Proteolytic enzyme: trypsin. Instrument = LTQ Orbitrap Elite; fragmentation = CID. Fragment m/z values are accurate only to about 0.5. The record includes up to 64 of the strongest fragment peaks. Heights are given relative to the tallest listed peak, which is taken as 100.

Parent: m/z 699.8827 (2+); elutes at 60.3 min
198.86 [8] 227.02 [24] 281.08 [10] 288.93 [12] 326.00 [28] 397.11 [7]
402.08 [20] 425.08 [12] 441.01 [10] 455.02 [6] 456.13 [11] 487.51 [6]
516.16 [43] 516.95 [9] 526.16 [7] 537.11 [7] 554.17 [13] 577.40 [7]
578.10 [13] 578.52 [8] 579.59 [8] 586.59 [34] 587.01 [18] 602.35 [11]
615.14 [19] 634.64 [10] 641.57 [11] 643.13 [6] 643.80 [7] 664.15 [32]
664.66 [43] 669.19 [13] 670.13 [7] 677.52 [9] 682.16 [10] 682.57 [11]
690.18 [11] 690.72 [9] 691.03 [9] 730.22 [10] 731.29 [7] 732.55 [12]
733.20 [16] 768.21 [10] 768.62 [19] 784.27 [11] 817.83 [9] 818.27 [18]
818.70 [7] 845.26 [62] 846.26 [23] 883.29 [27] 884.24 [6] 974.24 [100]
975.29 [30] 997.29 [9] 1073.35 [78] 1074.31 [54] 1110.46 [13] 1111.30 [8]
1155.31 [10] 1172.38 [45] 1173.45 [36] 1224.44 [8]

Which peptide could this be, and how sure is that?
ILVVEDDVNLNR - 0.99

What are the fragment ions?
974.24 is y(8); 1073.35 is y(9); 845.26 is y(7); 1074.31 is y(9) isotope; 1172.38 is y(10); 516.16 is y(4); 1173.45 is y(10) isotope; 586.59 is y(10)^2+; 975.29 is y(8) isotope; 326.00 is b(3); 883.29 is b(8); 227.02 is b(2); 846.26 is y(7) isotope; 402.08 is y(3); 615.14 is y(5); 554.17 is b(5); 1110.46 is b(10); 669.19 is b(6); 288.93 is y(2); 425.08 is b(4); 784.27 is b(7); 730.22 is y(6); 690.72 is precursor-H2O^2+; 997.29 is b(9); 1111.30 is b(10) isotope; 1224.44 is b(11); 397.11 is a(4); 526.16 is a(5); 670.13 is b(6) isotope; 884.24 is b(8) isotope; 643.13 is y(11)^2+; 487.51 is y(8)^2+

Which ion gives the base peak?
Ion y(8) is the peak at m/z 974.24: the last 8 residues (EDDVNLNR), charge 1+.

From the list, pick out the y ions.
y2, y3, y4, y5, y6, y7, y8, y9, y10 and y11.

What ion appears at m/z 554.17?
Ion: b(5). m/z: 554.17. Corresponds to the first 5 residues (ILVVE), charge 1+.